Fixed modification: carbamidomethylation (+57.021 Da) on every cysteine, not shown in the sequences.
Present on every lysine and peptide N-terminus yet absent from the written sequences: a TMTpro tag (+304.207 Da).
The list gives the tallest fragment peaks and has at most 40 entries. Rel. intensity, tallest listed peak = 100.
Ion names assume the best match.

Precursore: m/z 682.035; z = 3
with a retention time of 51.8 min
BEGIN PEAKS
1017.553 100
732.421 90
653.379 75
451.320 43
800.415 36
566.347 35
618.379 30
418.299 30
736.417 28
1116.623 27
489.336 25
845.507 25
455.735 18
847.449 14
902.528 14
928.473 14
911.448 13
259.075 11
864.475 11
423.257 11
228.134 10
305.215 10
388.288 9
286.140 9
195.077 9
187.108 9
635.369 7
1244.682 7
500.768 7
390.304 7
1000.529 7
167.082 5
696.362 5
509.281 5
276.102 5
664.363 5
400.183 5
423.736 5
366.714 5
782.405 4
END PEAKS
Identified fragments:
internal NL: 228.134
internal QM[Oxidation]: 276.102
internal LGD: 286.140
tag ion: 305.215
a1: 390.304
internal NLGD: 400.183
b1: 418.299
y1: 451.320
y5-H2O^2+: 455.735
b2: 489.336
y2: 566.347
b3: 618.379
y3-H2O: 635.369
y3: 653.379
b4: 732.421
y4-CH4SO: 736.417
y4-H2O: 782.405
y4: 800.415
b5: 845.507
y5-CH4SO: 864.475
b6: 902.528
y5-NH3: 911.448
y5: 928.473
b7-NH3: 1000.529
b7: 1017.553
b8: 1116.623
b9: 1244.682
Putative peptide: IAENLGDVQM[Oxidation]SDK (secure)
Mods: oxidation on M10
Chemical formula: C74[13C]14H148N18[15N]4O30S
Theoretical neutral mass: 2043.0804 Da
Intensity explained: 87%
Bond coverage: 12 of 12
Protein: Mitochondrial disaggregase (Clpb, Q60649)
Residues whose order the peaks leave open: none

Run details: In terms of species, the sample is from Mus musculus. Conditions of this sample: extract: streptavidin-enriched biotinylated proteins; fraction: fraction 4. The protein sample was treated with trypsin for digestion. Fragmentation = HCD.